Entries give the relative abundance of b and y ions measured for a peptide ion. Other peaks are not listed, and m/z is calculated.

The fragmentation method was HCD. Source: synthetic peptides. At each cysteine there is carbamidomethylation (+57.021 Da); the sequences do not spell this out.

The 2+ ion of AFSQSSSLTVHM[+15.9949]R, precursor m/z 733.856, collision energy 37
175.119	501	y1
219.113	999	b2
306.145	212	b3
459.213	491	y3
517.258	118	y9²⁺
659.329	349	y5
772.413	115	y6
859.445	159	y7
946.477	154	y8
1033.510	510	y9

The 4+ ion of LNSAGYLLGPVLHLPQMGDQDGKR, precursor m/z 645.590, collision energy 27
159.092	69	y4³⁺
175.119	53	y1
228.134	209	b2
302.164	29	y5²⁺
315.166	166	b3
360.235	42	y3
386.203	141	b4
388.188	19	y7²⁺
443.225	39	b5
453.709	22	y8²⁺
461.226	16	y12³⁺
475.262	13	y4
498.921	19	y13³⁺
564.295	212	y15³⁺
566.264	122	y10²⁺
583.302	552	y16³⁺
603.321	52	y5
606.288	50	b6
620.996	389	y17³⁺
622.806	59	y11²⁺
658.691	280	y18³⁺
691.336	97	y12²⁺
713.046	98	y19³⁺
719.372	47	b7
732.053	222	y20³⁺
747.878	92	y13²⁺
755.732	113	y21³⁺
784.742	136	y22³⁺
822.757	20	y23³⁺
832.456	44	b8
845.938	354	y15²⁺
874.449	999	y16²⁺
906.410	39	y8
930.991	491	y17²⁺
931.503	520	b18²⁺
987.533	140	y18²⁺
989.017	21	b19²⁺
1131.521	87	y10

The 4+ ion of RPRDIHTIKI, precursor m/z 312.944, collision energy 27
132.102	88	y1
187.144	87	y3²⁺
254.161	48	b2
259.149	87	b6³⁺
260.197	214	y2
263.148	999	b4²⁺
292.831	38	b7³⁺
306.197	47	y5²⁺
319.690	92	b5²⁺
373.224	136	b9³⁺
373.281	56	y3
388.220	346	b6²⁺
438.744	105	b7²⁺
495.286	69	b8²⁺
525.289	35	b4

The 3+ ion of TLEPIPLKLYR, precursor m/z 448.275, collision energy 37
175.119	115	y1
215.139	222	b2
290.184	16	y4²⁺
338.182	65	y2
344.182	9	b3
346.726	23	y5²⁺
395.253	334	y6²⁺
441.234	6	b4
451.266	154	y3
451.795	16	y7²⁺
500.321	6	y8²⁺
579.361	342	y4
692.445	201	y5
789.498	999	y6
902.582	64	y7
999.635	54	y8

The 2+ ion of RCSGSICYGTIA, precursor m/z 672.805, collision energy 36
203.139	283	y2
411.173	137	b7²⁺
548.225	326	b5
661.309	830	b6
821.339	999	b7
984.403	223	b8
1041.424	455	b9
1142.472	340	b10

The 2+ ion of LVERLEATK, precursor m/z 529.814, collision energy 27
147.113	905	y1
213.160	313	b2
248.160	559	y2
319.198	595	y3
342.202	46	b3
359.216	103	y6²⁺
370.719	48	b6²⁺
406.237	79	b7²⁺
423.738	112	y7²⁺
448.240	86	y4
456.761	93	b8²⁺
473.272	258	y8²⁺
498.303	123	b4
561.324	56	y5
611.388	74	b5
717.425	132	y6
740.430	838	b6
811.467	891	b7
846.468	566	y7
912.515	999	b8
945.536	150	y8

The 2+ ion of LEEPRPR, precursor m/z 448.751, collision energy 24
175.119	31	y1
243.134	191	b2
263.166	999	y4²⁺
272.172	62	y2
327.688	550	y5²⁺
372.177	63	b3
392.209	65	y6²⁺
525.326	106	y4
625.330	48	b5
654.368	49	y5
722.383	25	b6
783.411	29	y6